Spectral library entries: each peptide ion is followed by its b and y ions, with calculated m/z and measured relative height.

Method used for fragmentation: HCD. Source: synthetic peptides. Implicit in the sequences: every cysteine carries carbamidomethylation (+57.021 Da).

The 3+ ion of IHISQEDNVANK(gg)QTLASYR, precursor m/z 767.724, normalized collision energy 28
• 175.119,13 (y1)
• 251.150,100 (b2)
• 338.182,11 (y2)
• 364.234,44 (b3)
• 412.201,3 (b7^2+)
• 425.214,37 (y3)
• 451.266,7 (b4)
• 469.222,12 (b8^2+)
• 496.251,49 (y4)
• 518.757,10 (b9^2+)
• 540.793,14 (y8^2+)
• 579.325,4 (b5)
• 597.815,14 (y9^2+)
• 609.336,35 (y5)
• 633.333,10 (y10^2+)
• 708.367,9 (b6)
• 710.383,72 (y6)
• 732.365,9 (b12^2+)
• 739.889,5 (y12^2+)
• 796.395,2 (b13^2+)
• 797.403,6 (y13^2+)
• 823.394,14 (b7)
• 838.442,80 (y7)
• 861.924,4 (y14^2+)
• 937.437,40 (b8)
• 969.469,20 (y16^2+)
• 1026.011,15 (y17^2+)
• 1036.506,28 (b9)
• 1080.580,18 (y8)
• 1107.543,18 (b10)
• 1194.623,34 (y9)
• 1221.586,11 (b11)
• 1265.660,35 (y10)
• 1364.728,4 (y11)

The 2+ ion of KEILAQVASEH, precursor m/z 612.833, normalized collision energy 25
• 156.077,86 (y1)
• 371.229,29 (b3)
• 372.151,29 (y3)
• 443.188,29 (y4)
• 484.313,29 (b4)
• 542.257,29 (y5)
• 555.350,14 (b5)
• 670.315,29 (y6)
• 683.409,14 (b6)
• 741.353,71 (y7)
• 782.477,29 (b7)
• 853.514,14 (b8)
• 854.437,86 (y8)
• 940.546,14 (b9)
• 967.521,100 (y9)
• 1069.589,57 (b10)
• 1096.563,86 (y10)

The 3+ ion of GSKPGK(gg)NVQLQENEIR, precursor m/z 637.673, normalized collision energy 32
• 145.061,3 (b2)
• 175.119,15 (y1)
• 214.119,2 (b5^2+)
• 273.156,8 (b3)
• 288.203,26 (y2)
• 335.188,2 (b6^2+)
• 392.209,2 (b7^2+)
• 417.246,7 (y3)
• 441.743,8 (b8^2+)
• 451.241,3 (y7^2+)
• 505.773,5 (b9^2+)
• 531.289,31 (y4)
• 562.315,6 (b10^2+)
• 660.331,66 (y5)
• 669.368,9 (b6)
• 742.894,3 (y11^2+)
• 783.411,15 (b7)
• 788.390,92 (y6)
• 819.932,58 (y13^2+)
• 882.479,15 (b8)
• 883.979,4 (y14^2+)
• 901.474,100 (y7)
• 1010.538,12 (b9)
• 1029.532,51 (y8)
• 1123.622,5 (b10)
• 1128.601,8 (y9)
• 1242.644,11 (y10)

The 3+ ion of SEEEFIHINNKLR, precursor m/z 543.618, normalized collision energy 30
• 175.119,9 (y1)
• 217.082,45 (b2)
• 288.203,6 (y2)
• 346.124,4 (b3)
• 447.767,41 (y7^2+)
• 504.309,19 (y8^2+)
• 530.341,4 (y4)
• 577.843,26 (y9^2+)
• 642.365,30 (y10^2+)
• 644.384,31 (y5)
• 706.886,100 (y11^2+)
• 757.468,30 (y6)
• 771.407,12 (y12^2+)
• 894.527,35 (y7)
• 1007.611,4 (y8)
• 1154.679,2 (y9)

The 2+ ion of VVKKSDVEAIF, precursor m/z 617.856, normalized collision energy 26
• 166.086,40 (y1)
• 199.144,32 (b2)
• 279.170,47 (y2)
• 350.207,3 (y3)
• 378.734,3 (b7^2+)
• 443.256,7 (b8^2+)
• 455.334,2 (b4)
• 478.774,97 (b9^2+)
• 518.787,8 (y9^2+)
• 535.316,100 (b10^2+)
• 568.322,7 (y10^2+)
• 657.393,4 (b6)
• 756.461,10 (b7)
• 885.504,19 (b8)
• 908.472,6 (y8)
• 956.541,90 (b9)
• 1036.567,12 (y9)
• 1069.625,18 (b10)

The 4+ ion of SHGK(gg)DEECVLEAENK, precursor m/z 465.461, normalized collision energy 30
• 131.081,4 (y2^2+)
• 147.113,21 (y1)
• 225.098,19 (b2)
• 231.121,6 (y4^2+)
• 261.156,45 (y2)
• 352.185,5 (y6^2+)
• 384.667,6 (b6^2+)
• 390.198,16 (y3)
• 449.188,30 (b7^2+)
• 461.235,66 (y4)
• 529.204,65 (b8^2+)
• 578.738,28 (b9^2+)
• 590.278,100 (y5)
• 591.269,26 (y14^3+)
• 635.280,8 (b10^2+)
• 639.284,9 (b5)
• 703.362,38 (y6)
• 768.327,5 (b6)
• 897.370,12 (b7)
• 1057.400,10 (b8)

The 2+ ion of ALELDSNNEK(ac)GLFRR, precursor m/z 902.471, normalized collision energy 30
• 175.119,9 (y1)
• 185.128,8 (b2)
• 314.171,7 (b3)
• 588.318,2 (y9^2+)
• 631.834,100 (y10^2+)
• 689.347,4 (y11^2+)
• 745.889,19 (y12^2+)
• 810.410,4 (y13^2+)
• 818.500,6 (y6)
• 866.952,2 (y14^2+)
• 986.443,2 (b9)
• 1473.722,3 (b13)
• 1629.823,3 (b14)

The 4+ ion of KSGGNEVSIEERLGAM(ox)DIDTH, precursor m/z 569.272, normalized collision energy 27
• 156.077,19 (y1)
• 216.134,1 (b2)
• 257.124,14 (y2)
• 287.135,10 (b6^2+)
• 336.669,5 (b7^2+)
• 372.151,6 (y3)
• 374.153,2 (y6^2+)
• 380.185,11 (b8^2+)
• 444.220,6 (b5)
• 485.235,4 (y4)
• 505.908,6 (y13^3+)
• 534.919,3 (y14^3+)
• 572.774,4 (y10^2+)
• 573.263,83 (b6)
• 600.262,6 (y5)
• 637.296,24 (y11^2+)
• 672.331,19 (b7)
• 673.321,6 (b19^3+)
• 700.362,2 (b13^2+)
• 701.817,74 (y12^2+)
• 728.873,2 (b14^2+)
• 758.359,28 (y13^2+)
• 759.363,24 (b8)
• 764.392,4 (b15^2+)
• 801.875,100 (y14^2+)
• 818.335,1 (y7)
• 851.409,2 (y15^2+)
• 872.447,3 (b9)
• 895.423,2 (b17^2+)

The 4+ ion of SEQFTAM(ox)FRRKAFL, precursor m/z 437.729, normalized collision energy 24
• 132.102,25 (y1)
• 217.082,100 (b2)
• 345.140,10 (b3)
• 419.569,30 (y10^3+)
• 468.592,85 (y11^3+)
• 511.278,65 (y12^3+)
• 542.808,10 (y8^2+)
• 578.326,65 (y9^2+)
• 628.850,100 (y10^2+)
• 702.384,40 (y11^2+)